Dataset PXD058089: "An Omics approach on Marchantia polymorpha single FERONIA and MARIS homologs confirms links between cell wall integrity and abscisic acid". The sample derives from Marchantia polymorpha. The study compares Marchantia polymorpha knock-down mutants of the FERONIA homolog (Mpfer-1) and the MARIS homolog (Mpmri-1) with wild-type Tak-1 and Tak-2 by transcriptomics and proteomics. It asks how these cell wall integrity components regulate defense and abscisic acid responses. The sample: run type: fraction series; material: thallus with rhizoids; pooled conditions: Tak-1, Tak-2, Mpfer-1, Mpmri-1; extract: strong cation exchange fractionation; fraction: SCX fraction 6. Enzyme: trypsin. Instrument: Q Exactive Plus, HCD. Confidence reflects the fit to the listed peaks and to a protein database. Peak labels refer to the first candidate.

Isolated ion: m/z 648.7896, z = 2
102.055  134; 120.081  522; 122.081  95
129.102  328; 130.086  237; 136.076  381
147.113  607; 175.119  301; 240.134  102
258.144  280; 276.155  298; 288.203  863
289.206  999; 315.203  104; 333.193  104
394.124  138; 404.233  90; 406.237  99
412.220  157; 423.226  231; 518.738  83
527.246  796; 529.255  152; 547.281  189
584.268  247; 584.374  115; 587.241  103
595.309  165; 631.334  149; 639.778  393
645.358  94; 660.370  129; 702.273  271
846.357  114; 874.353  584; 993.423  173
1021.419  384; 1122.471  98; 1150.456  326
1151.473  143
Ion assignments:
m/z 102.055: a1
m/z 120.081: imm(F)
m/z 129.102: y1-H2O
m/z 130.086: y1-NH3
m/z 147.113: y1
m/z 258.144: y2-H2O
m/z 276.155: y2
m/z 423.226: y3
m/z 584.268: y10²⁺
m/z 587.241: b5
m/z 595.309: y5
m/z 639.778: parent-H2O²⁺
m/z 702.273: b6
m/z 846.357: a8
m/z 874.353: b8
m/z 993.423: y9-H2O
m/z 1021.419: b9
m/z 1122.471: a10
m/z 1150.456: b10
Ranked matches:
1) ERGEDDTAFEK (prob. 99%)
PTMs: none | Precursor error: +1.3 ppm | Explained intensity: 51% | Measured neutral mass: 1295.565 Da